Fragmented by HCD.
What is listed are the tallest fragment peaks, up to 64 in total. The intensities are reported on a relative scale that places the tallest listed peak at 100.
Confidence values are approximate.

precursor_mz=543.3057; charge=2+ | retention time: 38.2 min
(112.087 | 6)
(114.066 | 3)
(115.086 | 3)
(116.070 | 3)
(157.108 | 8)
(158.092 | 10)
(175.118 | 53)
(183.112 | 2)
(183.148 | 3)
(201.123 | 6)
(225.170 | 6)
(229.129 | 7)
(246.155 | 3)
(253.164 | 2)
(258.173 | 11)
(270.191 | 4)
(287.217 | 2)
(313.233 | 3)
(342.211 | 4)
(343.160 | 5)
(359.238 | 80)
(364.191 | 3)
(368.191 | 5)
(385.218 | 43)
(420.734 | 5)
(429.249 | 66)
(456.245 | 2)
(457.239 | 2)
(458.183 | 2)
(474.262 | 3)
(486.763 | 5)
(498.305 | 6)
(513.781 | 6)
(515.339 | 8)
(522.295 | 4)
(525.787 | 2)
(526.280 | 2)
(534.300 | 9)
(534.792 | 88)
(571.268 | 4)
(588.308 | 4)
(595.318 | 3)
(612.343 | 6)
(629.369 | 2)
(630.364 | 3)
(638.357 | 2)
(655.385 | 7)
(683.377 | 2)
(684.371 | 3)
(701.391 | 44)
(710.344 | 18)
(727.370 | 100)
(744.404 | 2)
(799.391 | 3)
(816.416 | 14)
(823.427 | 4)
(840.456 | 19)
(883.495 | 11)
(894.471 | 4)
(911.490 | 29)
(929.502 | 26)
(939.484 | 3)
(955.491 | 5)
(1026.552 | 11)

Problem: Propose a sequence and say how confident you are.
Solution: RLDLNDLAR
Assignment confidence: confident, 99%
Other possibilities: nothing close

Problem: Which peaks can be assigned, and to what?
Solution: 112.09 [Imm-R-17], 157.11 [y1-18], 158.09 [y1-17], 175.12 [y1], 229.13 [y2-17], 246.16 [y2], 253.16 [b2-17], 270.19 [b2], 342.21 [y3-17], 343.16 [int. DLN], 359.24 [y3], 364.19 [b6^2], 368.19 [b3-17], 385.22 [b3], 420.73 [b7^2], 456.25 [b8^2], 457.24 [y4-17], 458.18 [int. DLND], 474.26 [y4], 498.31 [b4], 534.30 [precursor-18^2], 534.79 [precursor-17^2], 588.31 [y5], 595.32 [b5-17], 612.34 [b5], 683.38 [y6-18], 684.37 [y6-17], 701.39 [y6], 710.34 [b6-17], 727.37 [b6], 799.39 [y7-17], 816.42 [y7], 823.43 [b7-17], 840.46 [b7], 883.50 [a8], 894.47 [b8-17], 911.49 [b8], 929.50 [y8]

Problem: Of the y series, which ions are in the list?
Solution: y1, y2, y3, y4, y5, y6, y7 and y8.

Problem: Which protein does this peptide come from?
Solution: Secretagogin (SCGN, O76038), residues 168 to 176.